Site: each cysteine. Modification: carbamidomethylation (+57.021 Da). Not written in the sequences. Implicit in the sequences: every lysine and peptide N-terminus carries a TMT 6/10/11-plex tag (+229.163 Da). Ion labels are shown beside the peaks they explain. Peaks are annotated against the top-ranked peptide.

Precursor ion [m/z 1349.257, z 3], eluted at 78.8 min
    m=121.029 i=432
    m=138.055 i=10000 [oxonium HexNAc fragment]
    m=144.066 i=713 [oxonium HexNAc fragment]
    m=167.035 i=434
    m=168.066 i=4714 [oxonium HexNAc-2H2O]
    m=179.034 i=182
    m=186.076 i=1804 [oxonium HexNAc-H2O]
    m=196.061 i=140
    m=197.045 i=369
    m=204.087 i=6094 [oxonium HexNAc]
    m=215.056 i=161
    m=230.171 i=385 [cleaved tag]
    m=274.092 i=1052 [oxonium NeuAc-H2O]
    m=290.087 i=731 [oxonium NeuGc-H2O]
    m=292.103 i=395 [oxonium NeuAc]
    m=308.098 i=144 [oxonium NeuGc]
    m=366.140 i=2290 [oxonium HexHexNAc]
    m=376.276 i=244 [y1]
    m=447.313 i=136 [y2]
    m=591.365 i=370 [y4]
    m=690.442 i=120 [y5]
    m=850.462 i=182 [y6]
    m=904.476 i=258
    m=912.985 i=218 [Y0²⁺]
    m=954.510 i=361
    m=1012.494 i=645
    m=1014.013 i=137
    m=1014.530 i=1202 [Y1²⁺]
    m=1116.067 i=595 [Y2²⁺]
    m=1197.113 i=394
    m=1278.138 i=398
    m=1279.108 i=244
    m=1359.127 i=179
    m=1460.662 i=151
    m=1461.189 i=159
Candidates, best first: {"N(+2220.77)SSLCALCVGSAK": "90%"}
Modifications: an N-glycan of composition HexNAc4Hex5NeuAc1NeuGc1 on N1; Monoisotopic mass: 4044.7313 Da; Intensity explained: 87%; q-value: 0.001; Source protein: Serotransferrin (TF, A0ABI7XZV6); Species: Felis catus; Measured neutral mass: 4044.749 Da

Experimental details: Organism: Felis catus. Recorded for this sample: material: serum. The peptides result from digestion with trypsin. The data come from Q Exactive.